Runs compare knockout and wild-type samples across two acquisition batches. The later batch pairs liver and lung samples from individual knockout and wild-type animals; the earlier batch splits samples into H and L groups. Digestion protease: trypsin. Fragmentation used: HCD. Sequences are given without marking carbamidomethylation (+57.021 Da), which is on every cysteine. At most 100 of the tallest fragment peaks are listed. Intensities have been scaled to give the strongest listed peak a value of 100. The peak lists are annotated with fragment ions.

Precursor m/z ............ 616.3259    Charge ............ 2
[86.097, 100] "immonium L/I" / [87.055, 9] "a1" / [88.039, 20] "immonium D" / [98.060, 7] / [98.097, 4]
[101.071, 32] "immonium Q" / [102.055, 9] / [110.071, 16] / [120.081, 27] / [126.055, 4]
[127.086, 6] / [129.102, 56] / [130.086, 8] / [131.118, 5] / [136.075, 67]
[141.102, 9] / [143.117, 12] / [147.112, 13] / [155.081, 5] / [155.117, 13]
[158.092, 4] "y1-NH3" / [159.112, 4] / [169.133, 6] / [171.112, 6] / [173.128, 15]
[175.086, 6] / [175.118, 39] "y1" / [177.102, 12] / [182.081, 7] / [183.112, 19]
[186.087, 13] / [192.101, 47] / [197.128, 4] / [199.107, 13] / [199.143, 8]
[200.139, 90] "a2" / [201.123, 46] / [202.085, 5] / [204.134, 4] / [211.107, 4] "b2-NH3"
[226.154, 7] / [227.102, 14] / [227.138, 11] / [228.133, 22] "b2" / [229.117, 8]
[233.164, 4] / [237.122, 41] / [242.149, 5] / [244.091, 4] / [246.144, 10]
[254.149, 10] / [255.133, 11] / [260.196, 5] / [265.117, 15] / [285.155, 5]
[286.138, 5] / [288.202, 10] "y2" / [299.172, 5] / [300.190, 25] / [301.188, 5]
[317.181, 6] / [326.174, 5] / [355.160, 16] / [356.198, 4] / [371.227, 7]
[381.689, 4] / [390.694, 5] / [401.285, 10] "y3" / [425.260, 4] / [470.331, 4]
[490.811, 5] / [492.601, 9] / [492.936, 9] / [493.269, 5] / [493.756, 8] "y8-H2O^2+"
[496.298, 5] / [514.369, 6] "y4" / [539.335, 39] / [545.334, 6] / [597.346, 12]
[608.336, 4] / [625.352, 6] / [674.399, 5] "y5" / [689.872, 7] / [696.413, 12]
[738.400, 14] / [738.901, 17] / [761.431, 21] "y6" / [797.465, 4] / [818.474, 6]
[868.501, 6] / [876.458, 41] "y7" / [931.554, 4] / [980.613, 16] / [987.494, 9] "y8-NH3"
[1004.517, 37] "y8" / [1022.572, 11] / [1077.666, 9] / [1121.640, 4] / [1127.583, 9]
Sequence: NLQDSCLLIR - very high
PTMs: only the fixed ones | Chemical formula: C51H90N16O17S | Calculated monoisotopic mass: 1230.6391 Da | Precursor error: -1.5 ppm | Order taken from the database: N1-L2